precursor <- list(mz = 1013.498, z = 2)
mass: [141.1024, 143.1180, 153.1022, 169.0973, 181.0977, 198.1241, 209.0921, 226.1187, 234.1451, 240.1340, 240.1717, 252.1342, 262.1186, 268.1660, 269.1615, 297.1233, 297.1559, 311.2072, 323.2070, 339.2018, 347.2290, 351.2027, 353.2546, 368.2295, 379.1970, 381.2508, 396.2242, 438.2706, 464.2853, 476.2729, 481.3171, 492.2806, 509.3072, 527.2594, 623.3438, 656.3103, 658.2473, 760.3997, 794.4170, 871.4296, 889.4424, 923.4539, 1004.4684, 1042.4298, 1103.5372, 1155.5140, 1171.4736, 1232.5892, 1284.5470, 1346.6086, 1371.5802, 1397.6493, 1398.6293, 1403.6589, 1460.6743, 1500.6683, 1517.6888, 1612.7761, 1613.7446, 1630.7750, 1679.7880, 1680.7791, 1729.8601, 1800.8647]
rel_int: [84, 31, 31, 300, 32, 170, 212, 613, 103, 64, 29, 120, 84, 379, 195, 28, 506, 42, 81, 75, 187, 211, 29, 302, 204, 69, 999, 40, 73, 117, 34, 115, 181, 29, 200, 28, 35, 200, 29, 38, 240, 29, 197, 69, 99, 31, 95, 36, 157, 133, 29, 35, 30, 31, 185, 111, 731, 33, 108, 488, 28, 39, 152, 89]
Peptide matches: {"[+57.0215]-APAVLGNNEVDEHFELSK": "65%", "other": "35%"}
Peak assignments:
ion	m/z
int PA-CO	141.10
int PA	169.10
a2	198.12
b2	226.12
y2	234.15
int PAV	268.17
a3	269.16
b3	297.16
y3	347.23
a4	368.23
int PAVL	381.25
b4	396.22
int PAVLG	438.27
y4	476.27
a5	481.32
b5	509.31
int HFEL	527.26
y5	623.34
y6	760.40
b8	794.42
y7-H2O	871.43
y7	889.44
b9	923.45
y8	1004.47
y9	1103.54
y10	1232.59
b13	1403.66
y12	1460.67
y13-NH3	1500.67
y13	1517.69
y14-H2O	1612.78
y14-NH3	1613.74
y14	1630.78
y16	1800.86

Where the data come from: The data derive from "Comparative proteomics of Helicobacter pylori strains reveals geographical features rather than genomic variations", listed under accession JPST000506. Sample conditions: organism: Helicobacter pylori. Proteolytic enzyme: trypsin.